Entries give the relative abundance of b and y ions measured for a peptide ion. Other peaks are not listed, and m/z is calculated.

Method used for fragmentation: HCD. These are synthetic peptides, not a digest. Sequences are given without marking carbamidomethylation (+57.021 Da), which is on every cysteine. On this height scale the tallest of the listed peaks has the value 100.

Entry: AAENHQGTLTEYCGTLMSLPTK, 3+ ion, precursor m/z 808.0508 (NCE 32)
143.081 6 "b2"; 147.113 18 "y1";
248.160 15 "y2"; 345.213 100 "y3";
458.297 16 "y4"; 523.226 6 "b5";
545.329 19 "y5"; 554.280 5 "y10++";
576.768 7 "b11++"; 651.284 19 "b6";
676.370 30 "y6"; 789.454 24 "y7";
809.354 16 "b8"; 890.502 17 "y8";
922.438 14 "b9"; 947.523 56 "y9";
1023.485 7 "b10"; 1107.554 27 "y10";
1152.528 31 "b11"; 1270.617 14 "y11";
1315.591 15 "b12"; 1399.660 5 "y12"

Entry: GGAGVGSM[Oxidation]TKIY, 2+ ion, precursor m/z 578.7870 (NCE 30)
115.050 3 "b2"; 182.081 42 "y1";
186.087 18 "b3"; 243.109 63 "b4";
295.165 22 "y2"; 342.177 39 "b5";
399.199 5 "b6"; 408.202 5 "y7++";
423.260 8 "y3"; 431.708 6 "b10++";
457.736 7 "y8++"; 486.231 5 "b7";
521.766 3 "y10++"; 524.308 6 "y4";
671.343 6 "y5"; 734.314 5 "b9";
758.375 16 "y6"; 815.397 100 "y7";
862.409 25 "b10"; 914.465 14 "y8";
971.487 17 "y9"; 975.493 15 "b11"

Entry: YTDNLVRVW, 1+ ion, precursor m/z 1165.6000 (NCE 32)
265.118 2 "b2"; 304.166 2 "y2";
380.145 2 "b3"; 460.267 7 "y3";
494.188 8 "b4"; 607.272 14 "b5";
672.419 4 "y5"; 706.341 5 "b6";
786.462 100 "y6"; 862.442 33 "b7";
901.489 7 "y7"; 961.510 12 "b8"

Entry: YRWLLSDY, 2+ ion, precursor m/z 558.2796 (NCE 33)
182.081 100 "y1"; 297.108 47 "y2";
320.172 24 "b2"; 384.140 5 "y3";
506.251 19 "b3"; 619.335 78 "b4";
732.419 56 "b5"; 819.451 24 "b6";
934.478 97 "b7"

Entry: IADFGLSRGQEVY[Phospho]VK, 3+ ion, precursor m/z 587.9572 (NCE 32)
147.113 13 "y1"; 185.128 23 "b2";
246.181 11 "y2"; 300.155 18 "b3";
489.211 19 "y3"; 504.245 2 "b5";
529.755 2 "y8++"; 573.271 13 "y9++";
588.279 19 "y4"; 629.813 9 "y10++";
658.324 51 "y11++"; 717.322 2 "y5";
731.858 64 "y12++"; 789.372 100 "y13++";
824.890 84 "y14++"; 902.402 4 "y7";
1058.503 1 "y8"; 1145.535 2 "y9"

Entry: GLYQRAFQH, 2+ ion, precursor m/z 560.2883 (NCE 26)
156.077 91 "y1"; 171.113 5 "b2";
284.135 6 "y2"; 334.176 3 "b3";
393.704 5 "y6++"; 431.204 6 "y3";
462.235 1 "b4"; 475.236 30 "y7++";
482.754 2 "b8++"; 502.241 5 "y4";
531.778 6 "y8++"; 618.336 7 "b5";
658.342 8 "y5"; 689.373 10 "b6";
786.401 14 "y6"; 836.441 28 "b7";
949.464 15 "y7"; 964.500 100 "b8"

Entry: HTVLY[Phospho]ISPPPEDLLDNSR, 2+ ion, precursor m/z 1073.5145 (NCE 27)
175.119 4 "y1"; 239.114 19 "b2";
338.182 12 "b3"; 376.194 11 "y3";
451.266 12 "b4"; 491.221 6 "y4";
604.305 5 "y5"; 694.296 24 "b5";
717.389 11 "y6"; 807.380 40 "b6";
894.412 59 "b7"; 954.461 5 "y16++";
1058.511 5 "y9"; 1155.564 14 "y10";
1252.617 100 "y11"; 1339.649 42 "y12";
1429.640 4 "b12"; 1452.733 18 "y13";
1695.763 5 "y14"